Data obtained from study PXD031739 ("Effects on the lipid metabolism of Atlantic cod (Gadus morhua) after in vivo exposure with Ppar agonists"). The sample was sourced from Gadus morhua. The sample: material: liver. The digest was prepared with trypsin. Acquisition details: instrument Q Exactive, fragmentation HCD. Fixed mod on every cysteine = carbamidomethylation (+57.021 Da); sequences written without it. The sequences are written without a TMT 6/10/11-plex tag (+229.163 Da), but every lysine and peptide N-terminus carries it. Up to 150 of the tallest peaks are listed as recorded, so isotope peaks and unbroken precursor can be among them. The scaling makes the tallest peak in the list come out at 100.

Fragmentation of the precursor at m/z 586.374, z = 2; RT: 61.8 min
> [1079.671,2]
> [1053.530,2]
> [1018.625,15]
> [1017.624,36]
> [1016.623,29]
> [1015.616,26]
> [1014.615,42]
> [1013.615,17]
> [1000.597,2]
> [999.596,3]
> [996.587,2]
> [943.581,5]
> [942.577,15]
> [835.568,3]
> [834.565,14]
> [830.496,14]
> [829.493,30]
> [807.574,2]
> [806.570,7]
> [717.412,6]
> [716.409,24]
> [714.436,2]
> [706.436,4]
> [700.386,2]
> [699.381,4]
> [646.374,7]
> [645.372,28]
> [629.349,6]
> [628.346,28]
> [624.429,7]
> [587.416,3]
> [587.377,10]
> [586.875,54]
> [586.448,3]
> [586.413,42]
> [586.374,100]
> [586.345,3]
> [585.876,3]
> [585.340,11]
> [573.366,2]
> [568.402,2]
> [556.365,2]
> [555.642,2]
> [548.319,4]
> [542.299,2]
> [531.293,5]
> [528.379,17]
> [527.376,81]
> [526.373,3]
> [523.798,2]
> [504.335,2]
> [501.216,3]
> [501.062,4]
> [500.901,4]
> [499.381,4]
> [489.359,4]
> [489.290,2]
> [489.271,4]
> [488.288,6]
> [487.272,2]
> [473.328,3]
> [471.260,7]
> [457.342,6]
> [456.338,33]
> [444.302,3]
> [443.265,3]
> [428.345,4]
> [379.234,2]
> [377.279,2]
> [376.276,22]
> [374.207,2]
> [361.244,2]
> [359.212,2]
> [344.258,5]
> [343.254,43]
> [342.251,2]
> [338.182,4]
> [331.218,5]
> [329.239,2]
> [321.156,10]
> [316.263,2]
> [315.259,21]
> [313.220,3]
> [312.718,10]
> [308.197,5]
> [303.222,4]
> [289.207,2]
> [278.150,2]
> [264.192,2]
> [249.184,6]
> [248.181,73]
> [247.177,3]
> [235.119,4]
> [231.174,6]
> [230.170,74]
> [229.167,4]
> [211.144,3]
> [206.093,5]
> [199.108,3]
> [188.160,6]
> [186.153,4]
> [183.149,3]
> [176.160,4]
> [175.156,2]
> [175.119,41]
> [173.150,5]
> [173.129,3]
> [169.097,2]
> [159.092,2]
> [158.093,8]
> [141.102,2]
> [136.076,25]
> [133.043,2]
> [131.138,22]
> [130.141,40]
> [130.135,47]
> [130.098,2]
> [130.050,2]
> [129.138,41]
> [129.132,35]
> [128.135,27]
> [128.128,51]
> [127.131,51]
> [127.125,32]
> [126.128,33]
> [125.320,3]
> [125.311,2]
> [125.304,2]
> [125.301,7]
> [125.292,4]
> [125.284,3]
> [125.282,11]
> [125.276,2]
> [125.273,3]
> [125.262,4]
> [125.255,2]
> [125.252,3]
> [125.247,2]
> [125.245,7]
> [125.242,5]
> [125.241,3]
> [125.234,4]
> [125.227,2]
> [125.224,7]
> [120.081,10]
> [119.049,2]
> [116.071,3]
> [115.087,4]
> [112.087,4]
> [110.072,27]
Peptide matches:
* LIAPPLYR	99%
Mods: only the fixed ones | Formula: C54[13C]4H95N12[15N]O12 | Matched intensity: 64% | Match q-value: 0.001 | Protein: 60S ribosomal protein L18a (rpl18a, A0A8C4ZRG6) | Protein positions: 22-29 | Protein's organism: Gadus morhua | Neutral mass: 1170.733 Da
Peak identities: 175.119 -> y1; 338.182 -> y2; 548.319 -> y4; 645.372 -> y5; 716.409 -> y6; 829.493 -> y7; 343.254 -> b1; 456.338 -> b2; 527.376 -> b3; 624.429 -> b4; 834.565 -> b6; 158.093 -> y1-17; 321.156 -> y2-17; 531.293 -> y4-17; 628.346 -> y5-17; 699.381 -> y6-17; 315.259 -> a1; 428.345 -> a2; 499.381 -> a3; 806.570 -> a6; 586.374 -> precursor^2; 141.102 -> int(AP-28); 169.097 -> int(AP); 183.149 -> int(PL-28); 211.144 -> int(PL); 308.197 -> int(PPL); 374.207 -> int(PLY); 379.234 -> int(IAPP); 471.260 -> int(PPLY); 112.087 -> imm R-17; 136.076 -> imm Y; 230.170 -> whole tag; 126.128 -> tag reporter; 127.125 -> tag reporter; 127.131 -> tag reporter; 128.128 -> tag reporter; 128.135 -> tag reporter; 129.132 -> tag reporter; 129.138 -> tag reporter; 130.135 -> tag reporter; 130.141 -> tag reporter; 131.138 -> tag reporter; 231.174 -> whole tag iso1; 316.263 -> a1 iso1; 344.258 -> b1 iso1; 457.342 -> b2 iso1; 528.379 -> b3 iso1; 586.875 -> precursor^2 iso1; 587.377 -> precursor^2 iso2; 629.349 -> y5-17 iso1; 646.374 -> y5 iso1; 700.386 -> y6-17 iso1; 717.412 -> y6 iso1; 807.574 -> a6 iso1; 830.496 -> y7 iso1; 835.568 -> b6 iso1